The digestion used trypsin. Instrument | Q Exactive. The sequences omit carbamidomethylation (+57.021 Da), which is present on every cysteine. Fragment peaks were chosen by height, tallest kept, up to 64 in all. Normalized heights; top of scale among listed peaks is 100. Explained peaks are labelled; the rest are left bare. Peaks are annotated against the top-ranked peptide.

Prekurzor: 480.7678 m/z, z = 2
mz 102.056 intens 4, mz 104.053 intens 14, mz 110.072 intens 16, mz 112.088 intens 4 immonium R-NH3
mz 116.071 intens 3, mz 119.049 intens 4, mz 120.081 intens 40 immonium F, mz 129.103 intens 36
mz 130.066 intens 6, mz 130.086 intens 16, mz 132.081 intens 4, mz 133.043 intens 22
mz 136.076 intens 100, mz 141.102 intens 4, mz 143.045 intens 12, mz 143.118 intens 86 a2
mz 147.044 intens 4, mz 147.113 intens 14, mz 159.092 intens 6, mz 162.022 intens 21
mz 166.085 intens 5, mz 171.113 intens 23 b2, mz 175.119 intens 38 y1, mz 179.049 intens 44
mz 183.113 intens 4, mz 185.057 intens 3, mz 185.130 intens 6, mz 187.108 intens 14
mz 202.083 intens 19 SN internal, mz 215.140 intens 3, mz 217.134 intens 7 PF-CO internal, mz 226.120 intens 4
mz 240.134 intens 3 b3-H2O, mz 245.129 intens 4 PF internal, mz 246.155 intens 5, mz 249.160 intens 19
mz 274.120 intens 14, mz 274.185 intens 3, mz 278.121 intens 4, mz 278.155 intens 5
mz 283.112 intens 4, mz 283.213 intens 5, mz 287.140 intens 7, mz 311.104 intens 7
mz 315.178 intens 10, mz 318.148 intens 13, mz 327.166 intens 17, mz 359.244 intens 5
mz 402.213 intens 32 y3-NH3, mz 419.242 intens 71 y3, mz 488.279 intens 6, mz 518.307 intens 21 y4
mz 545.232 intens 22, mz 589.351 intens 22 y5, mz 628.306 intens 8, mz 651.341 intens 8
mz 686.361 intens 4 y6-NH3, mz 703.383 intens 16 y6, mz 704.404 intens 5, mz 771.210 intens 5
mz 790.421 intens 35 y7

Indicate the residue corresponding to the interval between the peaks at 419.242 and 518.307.
A difference of 99.065 is observed; it matches valine (V), residue mass 99.068.

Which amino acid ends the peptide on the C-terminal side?
Arginine (R)

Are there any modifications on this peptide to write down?
No, none to report.

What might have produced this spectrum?
GLSNAVPFR (99%)

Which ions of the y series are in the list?
y1, y3, y4, y5, y6 and y7.